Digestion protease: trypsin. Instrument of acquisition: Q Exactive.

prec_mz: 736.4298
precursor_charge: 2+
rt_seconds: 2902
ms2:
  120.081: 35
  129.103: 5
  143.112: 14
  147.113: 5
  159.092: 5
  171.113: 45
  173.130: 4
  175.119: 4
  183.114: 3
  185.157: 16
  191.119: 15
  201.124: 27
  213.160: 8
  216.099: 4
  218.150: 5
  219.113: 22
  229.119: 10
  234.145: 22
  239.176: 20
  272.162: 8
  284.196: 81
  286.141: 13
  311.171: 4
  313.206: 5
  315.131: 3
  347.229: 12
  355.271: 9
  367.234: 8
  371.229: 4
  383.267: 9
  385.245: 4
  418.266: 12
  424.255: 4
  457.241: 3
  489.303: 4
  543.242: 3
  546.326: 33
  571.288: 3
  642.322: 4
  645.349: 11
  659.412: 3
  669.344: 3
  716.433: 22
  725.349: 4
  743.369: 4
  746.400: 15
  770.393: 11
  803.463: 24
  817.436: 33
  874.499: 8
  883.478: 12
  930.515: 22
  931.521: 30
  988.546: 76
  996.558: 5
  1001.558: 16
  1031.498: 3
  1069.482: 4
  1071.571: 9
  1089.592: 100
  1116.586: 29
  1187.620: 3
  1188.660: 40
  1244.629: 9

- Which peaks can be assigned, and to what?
  1089.592 y13 | 284.196 b3 | 988.546 y12 | 171.113 b2 | 1188.660 y14 | 546.326 y6 | 931.521 y11 | 201.124 internal VT | 803.463 y9 | 716.433 y8 | 234.145 y2 | 347.229 y3 | 418.266 y4 | 1071.571 y13-H2O | 383.267 b4 | 355.271 a4 | 874.499 y10 | 272.162 internal AIS | 213.160 internal IV | 129.103 y1-H2O | 147.113 y1 | 371.229 internal IVTG | 173.130 internal VT-CO | 489.303 y5 | 216.099 internal TGG | 385.245 internal AIVT | 183.114 internal VT-H2O | 659.412 y7

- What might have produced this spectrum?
  VAIVTGGASGIGAAISK
Confidence: 0.99
Apparently also in the isolation window: DLGADALATGHYIR (2+), giving 175.119 y1 | 229.119 b2 | 286.141 b3 | 543.242 b6 | 645.349 y5 | 746.400 y6 | 817.436 y7 | 930.515 y8 | 1001.558 y9 | 1116.586 y10 | 1187.620 y11